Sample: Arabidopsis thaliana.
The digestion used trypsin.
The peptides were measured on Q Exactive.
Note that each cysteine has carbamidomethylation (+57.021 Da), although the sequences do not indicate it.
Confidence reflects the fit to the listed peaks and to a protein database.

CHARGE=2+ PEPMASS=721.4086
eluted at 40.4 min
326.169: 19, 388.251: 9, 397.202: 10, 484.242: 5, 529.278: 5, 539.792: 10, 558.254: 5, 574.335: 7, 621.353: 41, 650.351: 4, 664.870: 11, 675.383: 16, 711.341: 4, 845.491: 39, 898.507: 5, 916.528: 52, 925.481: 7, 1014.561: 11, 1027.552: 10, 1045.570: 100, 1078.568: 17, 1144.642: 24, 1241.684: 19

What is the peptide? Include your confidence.
ISPVEAGLTWAIGK [very strong]

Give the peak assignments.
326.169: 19 [internal-PVE], 388.251: 9 [y4], 397.202: 10 [unassigned], 484.242: 5 [unassigned], 529.278: 5 [unassigned], 539.792: 10 [unassigned], 558.254: 5 [unassigned], 574.335: 7 [y5], 621.353: 41 [y12²⁺], 650.351: 4 [unassigned], 664.870: 11 [y13²⁺], 675.383: 16 [y6], 711.341: 4 [unassigned], 845.491: 39 [y8], 898.507: 5 [y9-H2O], 916.528: 52 [y9], 925.481: 7 [unassigned], 1014.561: 11 [unassigned], 1027.552: 10 [y10-H2O], 1045.570: 100 [y10], 1078.568: 17 [unassigned], 1144.642: 24 [y11], 1241.684: 19 [y12]

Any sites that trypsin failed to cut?
No, none.

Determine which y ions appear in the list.
y4, y5, y6, y8, y9, y10, y11, y12 and y13.

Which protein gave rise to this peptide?
Aminomethyltransferase, mitochondrial (GDCST, O65396), residues 286 to 299 (other genes whose proteins hold it: 1).